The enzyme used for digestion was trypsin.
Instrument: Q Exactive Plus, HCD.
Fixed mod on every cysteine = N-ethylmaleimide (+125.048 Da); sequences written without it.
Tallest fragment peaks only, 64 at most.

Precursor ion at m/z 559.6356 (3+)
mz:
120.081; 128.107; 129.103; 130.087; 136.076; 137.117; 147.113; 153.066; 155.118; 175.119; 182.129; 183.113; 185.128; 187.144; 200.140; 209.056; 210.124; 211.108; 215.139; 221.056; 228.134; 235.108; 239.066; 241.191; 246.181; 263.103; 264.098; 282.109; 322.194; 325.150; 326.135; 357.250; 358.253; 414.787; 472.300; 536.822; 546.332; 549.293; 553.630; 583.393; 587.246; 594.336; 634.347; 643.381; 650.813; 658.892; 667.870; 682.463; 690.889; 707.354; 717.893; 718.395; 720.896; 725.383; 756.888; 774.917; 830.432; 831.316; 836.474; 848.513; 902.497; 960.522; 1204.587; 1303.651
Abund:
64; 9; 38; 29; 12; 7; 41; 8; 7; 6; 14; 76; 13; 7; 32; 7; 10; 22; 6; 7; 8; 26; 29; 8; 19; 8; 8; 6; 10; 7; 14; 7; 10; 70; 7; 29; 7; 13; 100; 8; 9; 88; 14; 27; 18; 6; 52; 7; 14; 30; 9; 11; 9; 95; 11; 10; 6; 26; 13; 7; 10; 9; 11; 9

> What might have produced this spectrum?
- QVDFDEDTRVLLVK: confident

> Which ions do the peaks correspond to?
y1 (147.113) | y2 (246.181) | y7(2+) (414.787) | y8(2+) (472.300) | y9(2+) (536.822) | y10(2+) (594.336) | y11(2+) (667.870) | y12(2+) (725.383) | y13(2+) (774.917) | b2 (228.134) | y1-H2O (129.103) | y1-NH3 (130.087) | b2-H2O (210.124) | b2-NH3 (211.108) | b3-H2O (325.150) | b3-NH3 (326.135) | b5-H2O (587.246) | b7-H2O (831.316) | b11-H2O(2+) (650.813) | b12-H2O(2+) (707.354) | b13-H2O(2+) (756.888) | a2 (200.140) | precursor-H2O(3+) (553.630) | int. DF-CO (235.108) | int. DF (263.103) | F immonium (120.081)